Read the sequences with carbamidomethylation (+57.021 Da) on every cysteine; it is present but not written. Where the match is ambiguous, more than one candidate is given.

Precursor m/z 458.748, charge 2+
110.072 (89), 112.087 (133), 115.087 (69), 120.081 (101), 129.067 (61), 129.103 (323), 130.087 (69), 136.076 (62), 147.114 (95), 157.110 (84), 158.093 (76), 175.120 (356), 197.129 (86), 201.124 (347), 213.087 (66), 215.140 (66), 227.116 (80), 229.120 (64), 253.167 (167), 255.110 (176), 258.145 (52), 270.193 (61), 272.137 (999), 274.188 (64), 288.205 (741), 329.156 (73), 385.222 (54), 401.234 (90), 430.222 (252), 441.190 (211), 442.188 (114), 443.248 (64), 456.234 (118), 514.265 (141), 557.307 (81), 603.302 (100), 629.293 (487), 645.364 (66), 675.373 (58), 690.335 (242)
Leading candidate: DRELDLR
Chance of being right: 0.70
Observed mass: 915.481 Da
Fragment assignments:
* 175.120 = y1
* 288.205 = y2
* 645.364 = y5
* 401.234 = y6 2+
* 272.137 = b2
* 514.265 = b4
* 629.293 = b5
* 157.110 = y1-H2O
* 158.093 = y1-NH3
* 270.193 = y2-H2O
* 385.222 = y3-H2O
* 255.110 = b2-NH3
* 201.124 = int. LD-CO
* 229.120 = int. LD
* 112.087 = R-NH3 immonium

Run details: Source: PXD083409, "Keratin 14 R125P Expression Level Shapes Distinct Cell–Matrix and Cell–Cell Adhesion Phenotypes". Sample organism: Homo sapiens. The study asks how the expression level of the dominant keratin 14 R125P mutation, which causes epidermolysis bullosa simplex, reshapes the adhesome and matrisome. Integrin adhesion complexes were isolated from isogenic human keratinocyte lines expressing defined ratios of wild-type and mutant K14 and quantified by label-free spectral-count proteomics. Recorded for this sample: material: integrin adhesion complexes from keratinocytes; time: 72 h culture; extract: DTBP-crosslinked integrin adhesion complex isolation, in-gel trypsin digestion. Digested with trypsin. MS instrument: Q Exactive HF.